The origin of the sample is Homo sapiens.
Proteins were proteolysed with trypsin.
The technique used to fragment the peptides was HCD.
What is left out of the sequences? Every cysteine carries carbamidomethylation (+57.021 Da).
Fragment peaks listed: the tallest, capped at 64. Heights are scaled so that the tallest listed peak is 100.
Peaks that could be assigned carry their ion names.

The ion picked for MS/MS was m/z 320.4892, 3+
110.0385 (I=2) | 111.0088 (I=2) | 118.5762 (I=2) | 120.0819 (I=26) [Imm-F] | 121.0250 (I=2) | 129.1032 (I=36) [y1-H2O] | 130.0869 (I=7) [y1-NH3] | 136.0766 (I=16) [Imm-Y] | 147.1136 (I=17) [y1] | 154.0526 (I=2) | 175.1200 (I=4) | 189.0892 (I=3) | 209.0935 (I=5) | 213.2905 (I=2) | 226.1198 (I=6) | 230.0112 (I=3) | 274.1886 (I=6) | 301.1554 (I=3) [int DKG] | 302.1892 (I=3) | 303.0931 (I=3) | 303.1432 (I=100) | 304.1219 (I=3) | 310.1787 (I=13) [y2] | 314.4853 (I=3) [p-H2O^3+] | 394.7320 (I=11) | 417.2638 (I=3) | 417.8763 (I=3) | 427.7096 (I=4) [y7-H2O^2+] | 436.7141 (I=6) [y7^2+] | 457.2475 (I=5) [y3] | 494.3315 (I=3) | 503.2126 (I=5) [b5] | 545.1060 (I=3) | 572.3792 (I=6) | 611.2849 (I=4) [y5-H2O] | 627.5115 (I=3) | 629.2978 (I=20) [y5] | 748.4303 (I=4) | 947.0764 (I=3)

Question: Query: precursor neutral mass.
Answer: 958.446 Da = 3 × (m/z − 1.00728).

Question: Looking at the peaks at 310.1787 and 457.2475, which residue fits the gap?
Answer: The observed gap, 147.0688, agrees with the residue mass of phenylalanine (F), 147.0684.

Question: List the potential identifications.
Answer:
1. SDKGDFYK, secure, 99%

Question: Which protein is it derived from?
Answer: Exocyst complex component 1 (EXOC1, Q9NV70), residues 58 to 65.

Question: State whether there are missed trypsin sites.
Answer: Missed after K3; count 1.